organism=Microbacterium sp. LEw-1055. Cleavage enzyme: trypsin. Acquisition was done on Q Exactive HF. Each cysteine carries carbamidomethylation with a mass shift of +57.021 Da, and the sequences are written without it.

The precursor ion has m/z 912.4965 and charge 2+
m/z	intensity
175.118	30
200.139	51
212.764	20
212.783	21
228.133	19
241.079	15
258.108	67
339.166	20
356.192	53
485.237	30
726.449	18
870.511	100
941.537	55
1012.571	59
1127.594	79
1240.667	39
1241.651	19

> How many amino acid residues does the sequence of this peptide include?
Length: 17 residues.

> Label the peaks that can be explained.
175.118 = y1+ | 726.449 = y6+ | 870.511 = y8+ | 941.537 = y9+ | 1012.571 = y10+ | 1127.594 = y11+ | 1240.667 = y12+ | 228.133 = b2+ | 356.192 = b3+ | 485.237 = b4+ | 339.166 = b3-NH3+ | 200.139 = a2+ | 258.108 = QE internal

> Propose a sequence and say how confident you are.
1. NLQEVIDAAGSPVELLR (prob. 0.99)

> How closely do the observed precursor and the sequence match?
The error is -0.2 ppm, given a calculated m/z of 912.4967.

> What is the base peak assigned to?
Identity of m/z 870.511: y8+ - the last 8 residues (GSPVELLR), charge 1+.

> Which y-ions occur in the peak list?
y1, y6, y8, y9, y10, y11 and y12.

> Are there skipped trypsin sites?
No.